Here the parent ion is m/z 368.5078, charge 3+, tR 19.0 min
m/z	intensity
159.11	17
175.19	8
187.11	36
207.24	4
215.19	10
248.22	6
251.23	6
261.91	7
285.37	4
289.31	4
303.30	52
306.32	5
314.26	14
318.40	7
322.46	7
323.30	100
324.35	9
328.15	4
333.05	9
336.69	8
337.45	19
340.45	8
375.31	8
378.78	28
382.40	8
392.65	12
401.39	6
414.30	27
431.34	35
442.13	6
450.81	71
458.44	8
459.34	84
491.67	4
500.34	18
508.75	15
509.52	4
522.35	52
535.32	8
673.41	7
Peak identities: 175.19 y1, 303.30 y2, 314.26 b3, 337.45 b6^2, 401.39 b7^2, 431.34 y3, 442.13 b4, 508.75 y8^2, 673.41 b6
Potential peptides:
  SPEKC(cam)AQQR | weak
  SVDELEQQR | very weak
The fragments do not clearly separate these candidates.
Observed mass: 1102.502 Da

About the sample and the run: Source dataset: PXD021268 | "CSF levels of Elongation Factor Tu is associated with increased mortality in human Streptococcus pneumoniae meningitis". This one is from Homo sapiens. Sample conditions: material: cerebrospinal fluid; clinical group: pneumococcal meningitis; time: hospital admission, before antibiotics. The proteins underwent trypsin digestion. Instrument and fragmentation method: LTQ Orbitrap, CID. Fragment masses are of low resolution, good to about 0.5 m/z.